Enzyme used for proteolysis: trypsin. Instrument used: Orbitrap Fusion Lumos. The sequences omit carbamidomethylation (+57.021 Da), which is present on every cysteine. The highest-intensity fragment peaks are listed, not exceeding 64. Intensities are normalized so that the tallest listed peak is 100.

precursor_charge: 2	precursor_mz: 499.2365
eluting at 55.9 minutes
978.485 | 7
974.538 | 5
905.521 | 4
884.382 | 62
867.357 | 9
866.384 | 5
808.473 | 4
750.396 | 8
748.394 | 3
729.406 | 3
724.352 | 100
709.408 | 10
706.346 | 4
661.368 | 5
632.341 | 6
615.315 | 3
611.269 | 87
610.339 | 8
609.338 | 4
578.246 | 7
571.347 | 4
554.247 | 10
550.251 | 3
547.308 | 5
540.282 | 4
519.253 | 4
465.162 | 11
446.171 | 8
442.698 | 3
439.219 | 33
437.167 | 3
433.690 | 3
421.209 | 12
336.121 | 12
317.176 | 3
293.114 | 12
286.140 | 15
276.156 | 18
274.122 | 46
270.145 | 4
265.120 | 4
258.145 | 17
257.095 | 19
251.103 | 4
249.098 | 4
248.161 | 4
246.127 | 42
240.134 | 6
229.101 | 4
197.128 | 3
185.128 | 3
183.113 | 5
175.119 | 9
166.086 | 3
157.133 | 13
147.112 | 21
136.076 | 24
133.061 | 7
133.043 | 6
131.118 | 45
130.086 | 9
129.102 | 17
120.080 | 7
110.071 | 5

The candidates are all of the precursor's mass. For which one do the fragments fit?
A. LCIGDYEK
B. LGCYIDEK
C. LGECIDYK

Candidate A. The counts of b and y ions that match are 9 for A, 4 for B and 3 for C.

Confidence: 99%
Assignments: y1-H2O (129.10), y1-NH3 (130.09), imm. C(cam) (133.04), imm. Y (136.08), y1 (147.11), a2 (246.13), y2-H2O (258.15), int YE-CO (265.12), b2 (274.12), y2 (276.16), int IGD (286.14), int YE (293.11), int GDY (336.12), y3-H2O (421.21), y7-H2O^2 (433.69), y3 (439.22), y7^2 (442.70), int CIGD (446.17), int GDYE (465.16), y4 (554.25), y5 (611.27), y6-H2O (706.35), y6 (724.35), y7-NH3 (867.36), y7 (884.38)